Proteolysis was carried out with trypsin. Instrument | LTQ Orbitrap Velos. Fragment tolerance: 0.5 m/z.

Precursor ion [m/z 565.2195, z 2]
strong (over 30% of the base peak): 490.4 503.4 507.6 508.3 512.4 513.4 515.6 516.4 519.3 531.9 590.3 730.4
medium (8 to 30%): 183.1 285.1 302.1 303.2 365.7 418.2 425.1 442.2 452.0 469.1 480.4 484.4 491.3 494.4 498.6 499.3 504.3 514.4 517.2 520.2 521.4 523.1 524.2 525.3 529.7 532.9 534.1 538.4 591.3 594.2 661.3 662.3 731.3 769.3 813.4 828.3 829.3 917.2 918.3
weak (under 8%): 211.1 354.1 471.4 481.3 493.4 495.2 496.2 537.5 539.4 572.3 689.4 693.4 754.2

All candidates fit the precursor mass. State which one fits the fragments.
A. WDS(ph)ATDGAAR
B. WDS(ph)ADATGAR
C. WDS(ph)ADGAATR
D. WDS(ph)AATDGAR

Best fit: D

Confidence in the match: 0.99
Annotated peaks: y3+ at 303.2; y4+ at 418.2; y5+ at 519.3; y6+ at 590.3; y7+ at 661.3; y8+ at 828.3; b2+ at 302.1; b3+ at 469.1; y6-H2O+ at 572.3; y8-H3PO4+ at 730.4; b4-H3PO4+ at 442.2; y3-H2O+ or b2-NH3+ at 285.1; precursor-H3PO4++ at 516.4; y5+ M+1 at 520.2; y6+ M+1 at 591.3; y7+ M+1 at 662.3; y8-H3PO4+ M+1 at 731.3; y8+ M+1 at 829.3